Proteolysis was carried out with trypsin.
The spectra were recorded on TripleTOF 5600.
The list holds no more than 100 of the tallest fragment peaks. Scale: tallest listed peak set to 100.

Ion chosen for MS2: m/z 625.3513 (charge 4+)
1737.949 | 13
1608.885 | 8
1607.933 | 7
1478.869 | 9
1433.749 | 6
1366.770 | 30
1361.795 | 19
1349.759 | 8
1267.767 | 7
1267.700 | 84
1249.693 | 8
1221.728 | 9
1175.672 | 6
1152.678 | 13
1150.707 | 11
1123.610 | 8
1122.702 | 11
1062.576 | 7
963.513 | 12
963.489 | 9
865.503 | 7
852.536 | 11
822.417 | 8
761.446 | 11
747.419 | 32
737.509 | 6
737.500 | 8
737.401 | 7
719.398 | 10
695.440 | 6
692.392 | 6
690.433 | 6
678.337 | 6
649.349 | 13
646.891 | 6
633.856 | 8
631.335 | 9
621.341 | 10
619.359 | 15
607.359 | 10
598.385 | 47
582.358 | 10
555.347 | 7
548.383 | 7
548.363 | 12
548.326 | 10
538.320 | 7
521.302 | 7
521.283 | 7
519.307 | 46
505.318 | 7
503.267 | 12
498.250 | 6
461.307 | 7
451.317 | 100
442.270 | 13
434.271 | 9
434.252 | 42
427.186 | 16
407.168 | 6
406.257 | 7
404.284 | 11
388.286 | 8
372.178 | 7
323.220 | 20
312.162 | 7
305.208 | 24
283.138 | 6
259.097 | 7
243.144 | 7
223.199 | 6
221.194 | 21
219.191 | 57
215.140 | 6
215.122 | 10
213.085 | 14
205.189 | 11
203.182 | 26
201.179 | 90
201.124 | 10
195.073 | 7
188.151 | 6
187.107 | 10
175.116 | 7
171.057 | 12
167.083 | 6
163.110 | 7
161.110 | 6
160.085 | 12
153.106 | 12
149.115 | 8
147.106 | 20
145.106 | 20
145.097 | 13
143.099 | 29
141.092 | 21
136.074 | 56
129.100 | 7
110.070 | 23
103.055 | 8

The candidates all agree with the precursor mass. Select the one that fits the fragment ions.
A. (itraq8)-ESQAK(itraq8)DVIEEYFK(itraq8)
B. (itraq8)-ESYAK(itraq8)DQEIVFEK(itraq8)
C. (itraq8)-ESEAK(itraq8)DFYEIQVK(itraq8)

Candidate A: (itraq8)-ESQAK(itraq8)DVIEEYFK(itraq8). How many b and y ions does each candidate match? 11 for A, 3 for B and 3 for C.

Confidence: high, 99%
Annotated peaks: imm(Y) at 136.074 | int IEE at 372.178 | a1 at 406.257 | b1 at 434.252 | y1 at 451.317 | b2-H2O at 503.267 | b2 at 521.283 | y2 at 598.385 | a3 at 621.341 | b3-H2O at 631.335 | b3 at 649.349 | y3 at 761.446 | b5 at 1152.678 | b6-H2O at 1249.693 | b6 at 1267.700 | b7-NH3 at 1349.759 | b7 at 1366.770 | b9 at 1608.885 | b10 at 1737.949